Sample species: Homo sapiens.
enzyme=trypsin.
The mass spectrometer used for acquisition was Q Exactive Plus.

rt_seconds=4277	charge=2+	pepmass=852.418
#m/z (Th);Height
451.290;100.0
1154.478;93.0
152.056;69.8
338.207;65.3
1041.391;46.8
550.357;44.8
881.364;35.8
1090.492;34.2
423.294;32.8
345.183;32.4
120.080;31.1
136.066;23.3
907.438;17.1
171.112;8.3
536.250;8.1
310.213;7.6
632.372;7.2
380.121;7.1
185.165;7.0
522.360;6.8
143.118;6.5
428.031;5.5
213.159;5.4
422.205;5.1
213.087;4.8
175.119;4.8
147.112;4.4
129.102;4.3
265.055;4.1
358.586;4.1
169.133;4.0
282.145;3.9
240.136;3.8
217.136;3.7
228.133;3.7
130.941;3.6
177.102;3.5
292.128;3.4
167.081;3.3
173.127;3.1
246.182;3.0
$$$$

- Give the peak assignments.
  129.102 -> y1-H2O; 147.112 -> y1; 185.165 -> internal LV-CO; 213.159 -> internal LV; 310.213 -> a3; 338.207 -> b3; 422.205 -> y3; 423.294 -> a4; 451.290 -> b4; 522.360 -> a5; 536.250 -> y4; 550.357 -> b5; 881.364 -> y7; 1041.391 -> y8; 1154.478 -> y9

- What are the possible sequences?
  (pyro)-QLILVLC(cam)SEENM(ox)QK (confidence 99%)